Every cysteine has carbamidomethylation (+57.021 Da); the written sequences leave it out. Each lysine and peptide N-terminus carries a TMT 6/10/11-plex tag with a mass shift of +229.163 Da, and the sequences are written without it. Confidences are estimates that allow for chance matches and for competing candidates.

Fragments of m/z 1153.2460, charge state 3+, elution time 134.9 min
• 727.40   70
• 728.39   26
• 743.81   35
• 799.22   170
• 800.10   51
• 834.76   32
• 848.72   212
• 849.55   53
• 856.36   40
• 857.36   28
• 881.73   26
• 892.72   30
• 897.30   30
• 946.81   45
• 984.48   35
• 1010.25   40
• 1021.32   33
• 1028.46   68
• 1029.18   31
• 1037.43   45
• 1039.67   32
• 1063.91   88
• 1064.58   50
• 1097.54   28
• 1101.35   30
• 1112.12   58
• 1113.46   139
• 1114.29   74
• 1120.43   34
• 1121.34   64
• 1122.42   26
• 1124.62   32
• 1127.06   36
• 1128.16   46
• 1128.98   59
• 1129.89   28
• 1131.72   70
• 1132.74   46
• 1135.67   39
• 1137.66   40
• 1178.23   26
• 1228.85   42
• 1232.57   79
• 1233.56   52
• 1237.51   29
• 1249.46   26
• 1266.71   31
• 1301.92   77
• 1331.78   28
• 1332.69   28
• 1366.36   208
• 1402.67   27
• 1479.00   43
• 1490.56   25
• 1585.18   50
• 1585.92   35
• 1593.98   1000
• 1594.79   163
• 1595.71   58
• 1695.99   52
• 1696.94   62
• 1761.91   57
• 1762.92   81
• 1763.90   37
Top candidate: REYYIQLESGQ(deam)VPVYAVTFQEPENDPR
Confidence in the match: 0.55
Competing matches: REYYIQ(deam)LESGQVPVYAVTFQEPENDPR 0.35
The site of the modification is ambiguous.
Protein match: Protein ELYS (AHCTF1, Q8WYP5)
Peak identities (top candidate):
y6: 727.40
y6 13C: 728.39
b11++: 799.22
b12++: 848.72
y7: 856.36
y7 13C: 857.36
y8: 984.48
b16++: 1063.91
y9-H2O or b17++: 1113.46
y10: 1232.57
y10 13C: 1233.56
b20++: 1301.92
y11: 1331.78
y11 13C: 1332.69
b21++: 1366.36
y12: 1402.67
b25++: 1593.98
b12: 1696.94
y15: 1761.91

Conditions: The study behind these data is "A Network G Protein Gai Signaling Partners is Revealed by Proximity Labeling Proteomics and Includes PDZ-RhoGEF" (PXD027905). The sample was sourced from Homo sapiens. The protease used was trypsin. Acquisition: CID on Orbitrap Fusion. Fragment masses are of low resolution, good to about 0.5 m/z.